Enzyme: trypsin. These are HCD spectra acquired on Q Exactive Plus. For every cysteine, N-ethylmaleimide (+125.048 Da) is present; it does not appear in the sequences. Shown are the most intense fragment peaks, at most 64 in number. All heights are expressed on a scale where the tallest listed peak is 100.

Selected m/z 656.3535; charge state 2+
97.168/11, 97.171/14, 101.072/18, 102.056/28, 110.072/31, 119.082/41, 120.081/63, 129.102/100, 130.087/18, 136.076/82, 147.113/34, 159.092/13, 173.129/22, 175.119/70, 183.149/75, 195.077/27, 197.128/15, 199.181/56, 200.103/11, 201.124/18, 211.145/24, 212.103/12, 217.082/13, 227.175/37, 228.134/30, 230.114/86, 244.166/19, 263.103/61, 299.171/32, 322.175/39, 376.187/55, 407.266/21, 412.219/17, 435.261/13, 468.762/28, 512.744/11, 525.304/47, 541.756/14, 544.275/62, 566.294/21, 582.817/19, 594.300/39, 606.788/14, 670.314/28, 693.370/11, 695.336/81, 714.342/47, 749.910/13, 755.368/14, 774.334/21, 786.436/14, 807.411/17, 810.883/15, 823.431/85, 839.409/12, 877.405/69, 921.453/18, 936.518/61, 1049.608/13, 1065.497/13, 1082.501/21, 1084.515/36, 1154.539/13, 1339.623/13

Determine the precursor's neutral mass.
1310.692 Da; that is (m/z − 1.00728) times 2.

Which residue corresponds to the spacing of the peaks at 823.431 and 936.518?
With a residue mass of 113.084, leucine or isoleucine (L/I) matches the gap of 113.087.

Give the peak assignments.
823.43 y_6, 136.08 Imm-Y, 695.34 y_5, 175.12 y_1, 120.08 Imm-F, 936.52 y_7, 263.10 b_2, 376.19 b_3, 525.30 y_8²⁺, 468.76 y_7²⁺, 102.06 Imm-E, 566.29 y_4, 582.82 y_9²⁺, 412.22 y_6²⁺, 1049.61 y_8

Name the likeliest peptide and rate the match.
FDILKEEYVR
Assignment confidence: 99%
Lower-ranked matches: n/a

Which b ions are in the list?
b2 and b3.